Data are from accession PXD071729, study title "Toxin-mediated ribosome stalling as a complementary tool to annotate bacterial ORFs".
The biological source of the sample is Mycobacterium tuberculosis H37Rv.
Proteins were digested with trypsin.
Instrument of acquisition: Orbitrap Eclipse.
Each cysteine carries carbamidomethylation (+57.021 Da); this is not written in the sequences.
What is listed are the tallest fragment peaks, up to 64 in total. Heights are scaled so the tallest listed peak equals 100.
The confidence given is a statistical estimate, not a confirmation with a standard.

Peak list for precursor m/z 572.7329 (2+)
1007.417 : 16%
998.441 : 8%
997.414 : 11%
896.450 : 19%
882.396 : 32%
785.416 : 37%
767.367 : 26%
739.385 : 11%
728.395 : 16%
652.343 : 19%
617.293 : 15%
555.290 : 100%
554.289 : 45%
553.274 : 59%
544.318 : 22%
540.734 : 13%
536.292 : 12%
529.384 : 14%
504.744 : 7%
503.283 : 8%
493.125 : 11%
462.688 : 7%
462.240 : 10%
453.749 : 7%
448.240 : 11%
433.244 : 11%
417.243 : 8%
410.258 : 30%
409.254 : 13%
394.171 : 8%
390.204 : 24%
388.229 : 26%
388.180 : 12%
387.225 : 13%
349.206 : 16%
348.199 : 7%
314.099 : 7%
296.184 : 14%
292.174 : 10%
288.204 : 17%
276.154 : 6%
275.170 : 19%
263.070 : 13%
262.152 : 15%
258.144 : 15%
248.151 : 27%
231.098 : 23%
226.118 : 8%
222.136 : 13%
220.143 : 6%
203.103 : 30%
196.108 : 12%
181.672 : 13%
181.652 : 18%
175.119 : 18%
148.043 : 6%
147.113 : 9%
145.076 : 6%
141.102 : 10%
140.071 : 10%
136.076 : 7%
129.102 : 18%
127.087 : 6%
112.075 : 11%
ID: M(ox)DDDVYQSR (almost certain, 99%)
Mods: oxidation on M1; Calculated monoisotopic mass: 1143.4503 Da; Error: +0.9 ppm; Share of listed intensity explained: 24%; Bond coverage: 8 of 8; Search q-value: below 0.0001; Source protein: Isoleucine--tRNA ligase (ileS, P9WFV3); Residues: 201-209; Residues whose order the peaks leave open: none
Identified fragments: 553.274 y4, 882.396 y7, 767.367 y6, 390.204 y3, 652.343 y5, 175.119 y1, 262.152 y2, 263.070 b2, 540.734 precursor-CH4SO 2+, 493.125 b4, 997.414 y8, 314.099 b3-CH4SO, 136.076 immonium Y